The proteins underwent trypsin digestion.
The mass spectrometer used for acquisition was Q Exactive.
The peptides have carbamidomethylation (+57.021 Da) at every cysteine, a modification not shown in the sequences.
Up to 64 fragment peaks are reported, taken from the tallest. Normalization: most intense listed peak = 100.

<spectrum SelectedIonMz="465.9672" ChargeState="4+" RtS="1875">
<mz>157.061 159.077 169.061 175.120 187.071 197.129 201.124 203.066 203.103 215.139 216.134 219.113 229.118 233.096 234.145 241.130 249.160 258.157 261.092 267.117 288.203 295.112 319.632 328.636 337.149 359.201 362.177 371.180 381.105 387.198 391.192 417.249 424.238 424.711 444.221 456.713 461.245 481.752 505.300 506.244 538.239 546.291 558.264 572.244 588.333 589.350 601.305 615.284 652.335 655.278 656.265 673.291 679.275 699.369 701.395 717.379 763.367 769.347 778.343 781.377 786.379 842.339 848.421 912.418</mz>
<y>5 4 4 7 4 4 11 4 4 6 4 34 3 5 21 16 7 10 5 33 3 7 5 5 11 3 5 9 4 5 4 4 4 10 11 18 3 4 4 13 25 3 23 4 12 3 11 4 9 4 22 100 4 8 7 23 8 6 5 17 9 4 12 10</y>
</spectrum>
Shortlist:
1) TREGNDLYMEM(+15.99)KE(+14.02)SK - 50%
2) TREGNDLYMEM(+15.99)K(+14.02)ESK - 40%
The fragments leave the site open.
Measured neutral mass: 1859.840 Da
Fragment annotation for the leading candidate: 159.08: EG-28 internal, 169.06: EG-18 internal, 187.07: EG internal, 201.12: DL-28 internal, 216.13: y2-18, 229.12: DL internal, 233.10: ME-28 internal, 234.15: y2, 241.13: b2-17, 258.16: b2, 261.09: ME internal, 267.12: YM-28 internal, 295.11: YM internal, 328.64: b6-17^2+, 337.15: b6^2+, 359.20: a3, 387.20: b3, 391.19: y6^2+, 424.71: y7-64^2+, 444.22: b4, 456.71: y7^2+, 505.30: y4, 506.24: y8-64^2+, 538.24: y8^2+, 558.26: b5, 588.33: y5-64, 652.34: y5, 655.28: b6-18, 656.27: b6-17, 673.29: b6, 717.38: y6-64, 763.37: y6-18, 769.35: b7-17, 781.38: y6, 786.38: b7, 848.42: y7-64, 912.42: y7